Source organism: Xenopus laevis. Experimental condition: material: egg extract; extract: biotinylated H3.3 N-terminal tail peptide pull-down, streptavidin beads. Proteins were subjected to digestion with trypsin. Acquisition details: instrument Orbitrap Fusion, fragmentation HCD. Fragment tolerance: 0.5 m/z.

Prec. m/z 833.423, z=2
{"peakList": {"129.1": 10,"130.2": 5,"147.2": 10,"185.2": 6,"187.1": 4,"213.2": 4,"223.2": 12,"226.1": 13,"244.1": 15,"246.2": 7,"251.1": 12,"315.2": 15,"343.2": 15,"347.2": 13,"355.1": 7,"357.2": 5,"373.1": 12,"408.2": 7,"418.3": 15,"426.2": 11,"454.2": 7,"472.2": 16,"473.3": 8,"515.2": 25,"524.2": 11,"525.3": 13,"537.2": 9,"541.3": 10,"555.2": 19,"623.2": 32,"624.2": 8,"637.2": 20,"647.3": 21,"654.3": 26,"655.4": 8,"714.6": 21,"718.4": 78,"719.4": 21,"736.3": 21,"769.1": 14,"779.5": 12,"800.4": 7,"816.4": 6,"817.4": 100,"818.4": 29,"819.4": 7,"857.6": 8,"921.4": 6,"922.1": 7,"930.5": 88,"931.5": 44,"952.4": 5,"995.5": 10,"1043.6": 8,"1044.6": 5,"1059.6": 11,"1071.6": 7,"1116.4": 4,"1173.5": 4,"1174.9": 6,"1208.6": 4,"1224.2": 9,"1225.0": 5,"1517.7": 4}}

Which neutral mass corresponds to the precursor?
M = (m/z − 1.00728) × 2 = 1664.831 Da.

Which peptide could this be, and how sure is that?
1. VSGVEC[Trioxidation]LIVANDATVK - high, 90%

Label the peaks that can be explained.
- y(1)-H2O, 129.1
- y(1), 147.2
- b(2), 187.1
- b(3)-H2O, 226.1
- b(3), 244.1
- y(2), 246.2
- a(4), 315.2
- b(4), 343.2
- y(3), 347.2
- y(4), 418.3
- b(5)-H2O, 454.2
- b(5), 472.2
- y(5)-H2O, 515.2
- b(6), 623.2
- b(6) isotope, 624.2
- y(6), 647.3
- y(7), 718.4
- y(7) isotope, 719.4
- b(7), 736.3
- y(8)-NH3, 800.4
- y(8), 817.4
- y(8) isotope, 818.4
- y(9), 930.5
- y(9) isotope, 931.5
- y(10), 1043.6
- y(10) isotope, 1044.6
- b(11)-NH3, 1116.4

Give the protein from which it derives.
Methylcrotonoyl-CoA carboxylase beta chain, mitochondrial (mccc2.S, A2VD97), residues 125 to 140; number of other genes with the same peptide: 2.